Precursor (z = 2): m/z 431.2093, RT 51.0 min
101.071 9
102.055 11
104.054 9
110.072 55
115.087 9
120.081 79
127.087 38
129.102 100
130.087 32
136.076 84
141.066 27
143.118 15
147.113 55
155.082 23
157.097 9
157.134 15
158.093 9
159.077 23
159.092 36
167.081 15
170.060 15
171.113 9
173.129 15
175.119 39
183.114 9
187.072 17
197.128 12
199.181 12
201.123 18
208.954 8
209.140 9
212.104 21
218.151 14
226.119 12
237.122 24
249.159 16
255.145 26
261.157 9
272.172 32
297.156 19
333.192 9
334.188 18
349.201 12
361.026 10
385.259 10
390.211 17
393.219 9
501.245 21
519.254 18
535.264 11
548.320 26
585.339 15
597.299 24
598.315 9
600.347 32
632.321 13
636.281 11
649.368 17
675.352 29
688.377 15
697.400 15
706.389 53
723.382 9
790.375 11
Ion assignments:
* 102.055 = imm. E
* 129.102 = y1-H2O
* 130.087 = y1-NH3
* 147.113 = y1
* 159.077 = a2
* 159.092 = imm. W
* 187.072 = b2
* 333.192 = y2
* 390.211 = y3
* 501.245 = y4-H2O
* 519.254 = y4
* 675.352 = y6
* 790.375 = y7
Putative peptide: AN[+0.9840]GVEGWK
ID confidence: confident, 99%
Modified residues: deamidation on N2 | Formula: C38H56N10O13 | Calculated monoisotopic mass: 860.4028 Da | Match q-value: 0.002 | Measured neutral mass: 860.404 Da

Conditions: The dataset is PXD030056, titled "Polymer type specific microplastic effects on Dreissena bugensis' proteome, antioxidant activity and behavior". The sample was obtained from Dreissena rostriformis bugensis. Experimental condition: material: digestive gland. Digest: trypsin. Mass spectrometer used: Q Exactive HF-X.